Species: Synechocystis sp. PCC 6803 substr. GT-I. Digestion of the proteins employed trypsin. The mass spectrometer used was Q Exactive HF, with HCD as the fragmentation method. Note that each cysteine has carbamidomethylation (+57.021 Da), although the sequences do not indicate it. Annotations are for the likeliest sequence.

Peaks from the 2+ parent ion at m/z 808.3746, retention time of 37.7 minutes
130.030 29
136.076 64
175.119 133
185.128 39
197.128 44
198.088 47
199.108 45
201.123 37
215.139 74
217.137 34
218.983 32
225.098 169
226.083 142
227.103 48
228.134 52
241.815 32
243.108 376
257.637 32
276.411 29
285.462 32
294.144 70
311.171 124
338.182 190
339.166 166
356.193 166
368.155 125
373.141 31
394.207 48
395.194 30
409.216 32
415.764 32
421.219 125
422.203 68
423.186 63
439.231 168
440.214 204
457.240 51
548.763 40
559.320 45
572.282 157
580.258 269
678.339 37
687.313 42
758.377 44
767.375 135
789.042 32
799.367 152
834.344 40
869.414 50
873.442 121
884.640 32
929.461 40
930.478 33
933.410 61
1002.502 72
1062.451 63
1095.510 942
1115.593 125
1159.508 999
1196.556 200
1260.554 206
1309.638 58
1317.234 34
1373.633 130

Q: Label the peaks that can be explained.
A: 175.119 y1 +R, 409.216 y3 +YA, 572.282 y4 +Y, 687.313 y5 +D, 834.344 y6 +M(+15.99), 933.410 y7 +V, 1062.451 y8 +E, 1159.508 y9 +P, 580.258 y9²⁺, 1260.554 y10 +T, 1373.633 y11 +L, 243.108 b2 +QN, 356.193 b3 +L, 457.240 b4 +T, 869.414 y7-CH4SO, 1095.510 y9-CH4SO, 1196.556 y10-CH4SO, 1309.638 y11-CH4SO, 225.098 b2-H2O, 226.083 b2-NH3, 338.182 b3-H2O, 339.166 b3-NH3, 439.231 b4-H2O, 440.214 b4-NH3, 799.367 precursor-H2O²⁺, 197.128 internal LT-H2O, 199.108 internal TP, 215.139 internal LT, 227.103 internal PE, 228.134 internal NL, 136.076 Imm-Y

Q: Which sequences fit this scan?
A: QNLTPEVM(+15.99)DYYAR
Chance of being right: 99%

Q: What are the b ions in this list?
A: b2, b3 and b4.